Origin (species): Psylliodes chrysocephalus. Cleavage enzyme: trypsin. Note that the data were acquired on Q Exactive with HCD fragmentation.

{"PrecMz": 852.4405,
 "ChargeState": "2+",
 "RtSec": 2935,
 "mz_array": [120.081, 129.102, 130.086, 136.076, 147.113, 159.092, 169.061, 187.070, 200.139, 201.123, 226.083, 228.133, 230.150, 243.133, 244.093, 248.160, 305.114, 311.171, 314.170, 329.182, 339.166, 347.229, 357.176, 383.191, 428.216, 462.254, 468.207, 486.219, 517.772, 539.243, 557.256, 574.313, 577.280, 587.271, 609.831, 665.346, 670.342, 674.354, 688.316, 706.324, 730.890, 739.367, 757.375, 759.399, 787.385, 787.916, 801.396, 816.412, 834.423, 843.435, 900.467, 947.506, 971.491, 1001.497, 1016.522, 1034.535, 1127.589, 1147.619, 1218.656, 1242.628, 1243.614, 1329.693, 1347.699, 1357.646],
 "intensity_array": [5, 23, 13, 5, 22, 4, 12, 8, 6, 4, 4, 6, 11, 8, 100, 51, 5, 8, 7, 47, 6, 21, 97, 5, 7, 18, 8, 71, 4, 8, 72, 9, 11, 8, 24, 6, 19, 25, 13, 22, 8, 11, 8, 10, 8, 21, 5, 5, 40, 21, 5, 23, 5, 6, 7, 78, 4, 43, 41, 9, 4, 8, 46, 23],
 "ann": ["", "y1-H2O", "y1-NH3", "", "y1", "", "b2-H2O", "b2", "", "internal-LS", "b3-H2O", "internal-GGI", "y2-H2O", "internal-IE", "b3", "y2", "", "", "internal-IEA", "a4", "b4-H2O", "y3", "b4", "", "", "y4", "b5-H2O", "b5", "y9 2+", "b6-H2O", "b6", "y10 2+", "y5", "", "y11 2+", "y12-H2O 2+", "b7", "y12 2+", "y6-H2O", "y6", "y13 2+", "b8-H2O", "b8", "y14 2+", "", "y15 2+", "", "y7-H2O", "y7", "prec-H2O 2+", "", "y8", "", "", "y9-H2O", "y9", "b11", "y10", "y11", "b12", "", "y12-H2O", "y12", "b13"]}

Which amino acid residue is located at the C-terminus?
K, that is, lysine.

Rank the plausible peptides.
  [+42.0106]-SGGIEALSLKEDDVTK - very high